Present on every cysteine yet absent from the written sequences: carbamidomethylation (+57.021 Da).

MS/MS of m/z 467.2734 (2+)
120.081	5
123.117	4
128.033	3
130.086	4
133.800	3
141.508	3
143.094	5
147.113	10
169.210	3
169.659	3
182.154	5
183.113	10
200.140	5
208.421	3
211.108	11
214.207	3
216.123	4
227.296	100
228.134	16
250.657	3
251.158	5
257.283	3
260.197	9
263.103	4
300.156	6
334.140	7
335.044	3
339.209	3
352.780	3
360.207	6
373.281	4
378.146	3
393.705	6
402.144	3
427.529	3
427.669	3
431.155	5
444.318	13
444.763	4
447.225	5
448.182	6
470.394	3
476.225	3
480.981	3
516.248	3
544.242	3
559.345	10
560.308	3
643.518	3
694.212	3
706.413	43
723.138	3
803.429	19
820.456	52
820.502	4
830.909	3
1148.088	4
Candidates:
1. INFDALLK - secure
Mods: none; Molecular formula: C44H72N10O12; Mass error: -0.9 ppm; Intensity explained: 50%; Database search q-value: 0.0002; Source protein: Bax inhibitor 1 (TMBIM6, P55061); Residues: 8-15
Assignments: 147.113 y1+, 260.197 y2+, 373.281 y3+, 444.318 y4+, 559.345 y5+, 706.413 y6+, 820.456 y7+, 228.134 b2+, 130.086 y1-NH3+, 803.429 y7-NH3+, 211.108 b2-NH3+, 544.242 b5-NH3+, 200.140 a2+, 263.103 int(FD), 300.156 int(DAL), 334.140 int(FDA), 447.225 int(FDAL), 448.182 int(NFDA), 120.081 immonium F

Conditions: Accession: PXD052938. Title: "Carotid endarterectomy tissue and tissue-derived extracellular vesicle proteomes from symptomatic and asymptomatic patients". Sample species: Homo sapiens. The protease used was trypsin. Mass spectrometer: Orbitrap Exploris 480. Fragmentation method: HCD.